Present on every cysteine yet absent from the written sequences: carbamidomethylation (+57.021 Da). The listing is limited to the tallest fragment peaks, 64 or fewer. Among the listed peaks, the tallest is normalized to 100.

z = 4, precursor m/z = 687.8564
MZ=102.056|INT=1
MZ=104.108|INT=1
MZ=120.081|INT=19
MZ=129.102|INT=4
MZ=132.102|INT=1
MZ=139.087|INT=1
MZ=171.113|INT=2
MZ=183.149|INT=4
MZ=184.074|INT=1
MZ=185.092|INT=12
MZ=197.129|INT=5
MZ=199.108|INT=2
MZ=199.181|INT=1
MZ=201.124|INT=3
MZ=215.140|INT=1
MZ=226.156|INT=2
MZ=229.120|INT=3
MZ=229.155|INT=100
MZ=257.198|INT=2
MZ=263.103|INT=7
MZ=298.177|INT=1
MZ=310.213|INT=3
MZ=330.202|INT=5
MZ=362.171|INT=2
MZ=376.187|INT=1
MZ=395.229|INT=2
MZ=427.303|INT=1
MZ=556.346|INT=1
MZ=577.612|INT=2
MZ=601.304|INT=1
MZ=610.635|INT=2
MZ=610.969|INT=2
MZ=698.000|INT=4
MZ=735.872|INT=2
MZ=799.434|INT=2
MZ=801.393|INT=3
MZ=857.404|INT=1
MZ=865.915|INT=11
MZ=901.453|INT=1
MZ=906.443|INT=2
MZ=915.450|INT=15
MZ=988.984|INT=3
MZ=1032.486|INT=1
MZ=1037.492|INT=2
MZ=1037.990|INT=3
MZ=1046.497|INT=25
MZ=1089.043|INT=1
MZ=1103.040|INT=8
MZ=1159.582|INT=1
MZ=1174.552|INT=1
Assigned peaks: 132.102 = y(1), 229.155 = y(2), 330.202 = y(3), 257.198 = b(2), 129.102 = b(2)++, 427.303 = b(4), 556.346 = b(5), 799.434 = b(7), 1174.552 = b(11), 735.872 = b(14)++, 801.393 = b(15)++, 865.915 = b(16)++, 577.612 = b(16)+++, 915.450 = b(17)++, 610.635 = b(17)+++, 988.984 = b(18)++, 1046.497 = b(19)++, 698.000 = b(19)+++, 1103.040 = b(20)++, 1159.582 = b(21)++, 857.404 = b(16)-NH3++, 906.443 = b(17)-H2O++, 1037.492 = b(19)-H2O++, 1037.990 = b(19)-NH3++, 171.113 = internal GI, 197.129 = internal LT-H2O, 199.108 = internal TP, 201.124 = internal EV-CO, 215.140 = internal LT, 226.156 = internal PK, 229.120 = internal EV, 263.103 = internal FD, 362.171 = internal VFD, 376.187 = internal EVF, 102.056 = immonium E, 120.081 = immonium F, 610.969 = b(17)+++ isotope
Putative IDs:
1. KKGIENETCGGPKAMEVFDLLTTPI - firm
PTMs: only the fixed ones
Molecular formula: C120H198N30O39S2
Precursor mass error: +3.3 ppm
Cleavages seen: 16 of 24
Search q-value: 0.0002
Source protein: WSC domain-containing protein (BOX15_Mlig011934g3, A0A267GHR3)
Protein positions: 197-221
Protein's organism: Macrostomum lignano
Measured neutral mass: 2747.396 Da
Order not shown by the fragments: G3-I4, N6-E7, T8-G11, P12-A14

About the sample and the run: The biological material was derived from Macrostomum lignano. Proteolysis: Lys-N. Acquisition: HCD on Q Exactive.